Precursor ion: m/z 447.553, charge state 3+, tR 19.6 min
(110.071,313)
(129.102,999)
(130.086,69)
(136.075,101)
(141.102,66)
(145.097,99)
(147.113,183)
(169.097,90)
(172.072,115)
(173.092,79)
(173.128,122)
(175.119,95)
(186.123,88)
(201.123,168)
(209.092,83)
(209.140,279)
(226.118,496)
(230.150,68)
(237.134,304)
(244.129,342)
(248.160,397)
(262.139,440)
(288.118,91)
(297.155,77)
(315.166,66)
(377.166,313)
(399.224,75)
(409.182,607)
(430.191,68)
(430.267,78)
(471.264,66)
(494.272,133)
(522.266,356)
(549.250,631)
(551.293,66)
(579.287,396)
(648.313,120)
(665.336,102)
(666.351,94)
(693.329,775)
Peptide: HVGDLGNVTADKD
How sure: 99%
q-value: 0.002
Protein: Superoxide dismutase [Cu-Zn] (SOD1, P00441)
Protein positions: 81-93
Peptide ends: one end was not made by the enzyme
Assigned peaks: 262.139 y2; 377.166 y3; 549.250 y5; 648.313 y6; 237.134 b2; 409.182 b4; 522.266 b5; 579.287 b6; 693.329 b7; 244.129 y2-H2O; 430.191 y4-H2O; 209.140 a2; 494.272 a5; 551.293 a6; 665.336 a7; 145.097 internal TA-CO; 172.072 internal GN; 173.092 internal TA; 173.128 internal VT-CO; 201.123 internal VT; 288.118 internal TAD; 297.155 internal NVT-H2O; 315.166 internal NVT; 110.071 Imm-H

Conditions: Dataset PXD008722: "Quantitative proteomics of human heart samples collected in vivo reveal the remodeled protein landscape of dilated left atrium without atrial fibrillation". Organism of origin: Homo sapiens. Experimental condition: material: right atrium biopsy; clinical group: mitral valve regurgitation; fraction: 2. Cleavage enzyme: trypsin. Fragmentation: HCD; instrument: Q Exactive.